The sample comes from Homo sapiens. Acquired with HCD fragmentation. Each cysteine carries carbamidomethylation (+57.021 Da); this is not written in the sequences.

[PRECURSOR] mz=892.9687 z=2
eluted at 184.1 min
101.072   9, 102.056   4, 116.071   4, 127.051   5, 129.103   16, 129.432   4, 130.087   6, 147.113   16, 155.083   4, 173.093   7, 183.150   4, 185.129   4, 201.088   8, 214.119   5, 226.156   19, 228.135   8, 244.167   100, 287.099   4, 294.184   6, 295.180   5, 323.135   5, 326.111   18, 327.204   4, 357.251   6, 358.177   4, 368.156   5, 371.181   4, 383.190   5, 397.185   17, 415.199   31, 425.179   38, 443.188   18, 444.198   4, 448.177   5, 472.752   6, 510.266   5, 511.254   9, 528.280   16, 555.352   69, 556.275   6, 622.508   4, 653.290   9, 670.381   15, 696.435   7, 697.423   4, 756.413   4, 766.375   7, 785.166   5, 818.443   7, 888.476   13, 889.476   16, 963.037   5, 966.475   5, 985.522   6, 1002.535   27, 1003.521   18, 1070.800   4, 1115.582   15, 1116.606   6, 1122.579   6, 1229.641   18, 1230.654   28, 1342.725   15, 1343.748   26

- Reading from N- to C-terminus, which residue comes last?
  It is lysine (K).

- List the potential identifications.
  GN[Deamidated]GGGVINLNAFDPTLPK
How sure: confident, 99%

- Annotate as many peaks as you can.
  y1-H2O at 129.103; y1-NH3 at 130.087; y1 at 147.113; int GGV at 214.119; y2-H2O at 226.156; int IN at 228.135; y2 at 244.167; b4 at 287.099; b5-H2O at 326.111; int VIN at 327.204; y3 at 357.251; b6-H2O at 425.179; b6 at 443.188; a7 at 528.280; y5 at 555.352; b7 at 556.275; b8-NH3 at 653.290; y6 at 670.381; b9-NH3 at 766.375; y8 at 888.476; y9 at 1002.535; y11 at 1229.641; y12 at 1342.725